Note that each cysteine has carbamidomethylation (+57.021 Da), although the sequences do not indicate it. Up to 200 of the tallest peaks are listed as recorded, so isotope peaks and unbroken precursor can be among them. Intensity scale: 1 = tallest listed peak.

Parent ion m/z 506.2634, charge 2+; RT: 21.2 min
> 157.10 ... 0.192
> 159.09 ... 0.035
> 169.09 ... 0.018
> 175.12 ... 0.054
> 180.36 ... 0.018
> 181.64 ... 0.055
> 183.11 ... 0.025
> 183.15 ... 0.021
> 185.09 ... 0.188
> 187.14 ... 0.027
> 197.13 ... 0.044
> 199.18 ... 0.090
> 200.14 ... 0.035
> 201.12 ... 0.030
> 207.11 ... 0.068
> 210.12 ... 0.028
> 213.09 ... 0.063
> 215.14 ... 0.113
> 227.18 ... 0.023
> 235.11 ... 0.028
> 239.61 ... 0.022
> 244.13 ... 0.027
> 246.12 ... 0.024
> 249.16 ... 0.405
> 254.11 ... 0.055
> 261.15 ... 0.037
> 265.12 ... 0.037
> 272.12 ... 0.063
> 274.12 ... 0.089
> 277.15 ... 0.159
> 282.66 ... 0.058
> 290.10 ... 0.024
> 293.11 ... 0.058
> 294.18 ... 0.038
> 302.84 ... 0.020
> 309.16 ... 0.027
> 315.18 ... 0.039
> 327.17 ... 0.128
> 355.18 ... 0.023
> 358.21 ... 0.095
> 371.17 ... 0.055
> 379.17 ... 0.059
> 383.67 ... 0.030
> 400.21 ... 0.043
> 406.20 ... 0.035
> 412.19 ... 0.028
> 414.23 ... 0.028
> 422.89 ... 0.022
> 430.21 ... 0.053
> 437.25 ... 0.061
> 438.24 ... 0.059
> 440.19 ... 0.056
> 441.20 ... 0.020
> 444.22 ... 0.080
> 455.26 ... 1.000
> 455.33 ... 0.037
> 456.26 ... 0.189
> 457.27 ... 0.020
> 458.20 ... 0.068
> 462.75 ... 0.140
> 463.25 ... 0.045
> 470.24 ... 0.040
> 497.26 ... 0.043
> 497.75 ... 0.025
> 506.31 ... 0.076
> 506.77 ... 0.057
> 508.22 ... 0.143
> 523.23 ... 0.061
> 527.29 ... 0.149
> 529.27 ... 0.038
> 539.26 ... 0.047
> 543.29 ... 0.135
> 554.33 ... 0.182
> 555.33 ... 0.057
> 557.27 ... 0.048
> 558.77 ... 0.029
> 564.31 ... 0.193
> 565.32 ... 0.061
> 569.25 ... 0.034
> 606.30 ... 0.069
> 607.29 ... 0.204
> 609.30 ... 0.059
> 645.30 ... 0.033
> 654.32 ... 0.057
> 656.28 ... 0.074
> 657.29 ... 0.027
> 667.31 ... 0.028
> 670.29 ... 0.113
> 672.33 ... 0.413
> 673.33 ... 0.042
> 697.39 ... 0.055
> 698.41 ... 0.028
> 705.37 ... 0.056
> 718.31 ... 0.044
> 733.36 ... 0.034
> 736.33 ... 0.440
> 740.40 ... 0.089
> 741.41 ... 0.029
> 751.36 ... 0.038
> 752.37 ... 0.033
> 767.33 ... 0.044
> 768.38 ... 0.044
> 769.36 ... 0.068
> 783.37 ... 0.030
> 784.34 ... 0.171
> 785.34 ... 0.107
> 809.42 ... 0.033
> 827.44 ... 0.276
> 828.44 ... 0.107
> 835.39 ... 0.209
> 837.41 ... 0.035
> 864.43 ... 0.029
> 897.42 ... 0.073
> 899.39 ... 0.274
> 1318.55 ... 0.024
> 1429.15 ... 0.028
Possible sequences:
1. SPSWVPPNK [confident]
Modifications: none
Elemental formula: C47H70N12O13
Calculated monoisotopic mass: 1010.5185 Da
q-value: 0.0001
Protein: Low-affinity glucose transporter HXT4 (HXT4, P32467)
Measured neutral mass: 1010.512 Da
Fragment ions:
| m/z | ion |
|---|---|
| 157.10 | a_2 |
| 159.09 | Imm-W |
| 185.09 | b_2 |
| 244.13 | a_3 |
| 254.11 | b_3-H2O |
| 261.15 | y_2 |
| 272.12 | b_3 |
| 294.18 | VPP internal |
| 309.16 | PPN internal |
| 358.21 | y_3 |
| 371.17 | PSW internal |
| 430.21 | a_4 |
| 437.25 | y_4-H2O |
| 438.24 | y_4-NH3 |
| 440.19 | b_4-H2O |
| 455.26 | y_4 |
| 456.26 | y_4+i |
| 458.20 | b_4 |
| 462.75 | y_8(2+) |
| 463.25 | y_8(2+)+i |
| 470.24 | PSWV internal |
| 497.26 | precursor-H2O(2+) |
| 497.75 | precursor-NH3(2+) |
| 529.27 | a_5 |
| 539.26 | b_5-H2O |
| 554.33 | y_5 |
| 555.33 | y_5+i |
| 557.27 | b_5 |
| 654.32 | b_6 |
| 733.36 | b_7-H2O |
| 740.40 | y_6 |
| 741.41 | y_6+i |
| 809.42 | y_7-H2O |
| 827.44 | y_7 |
| 828.44 | y_7+i |

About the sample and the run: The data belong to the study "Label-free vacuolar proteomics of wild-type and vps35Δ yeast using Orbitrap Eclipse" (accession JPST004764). Sample origin: Saccharomyces cerevisiae. Sample details: strain: BY4741; material: isolated vacuoles; genotype: vps35 deletion; time: stationary phase. Digestion protease: trypsin. The spectra come from Orbitrap Eclipse, and fragmentation was by HCD.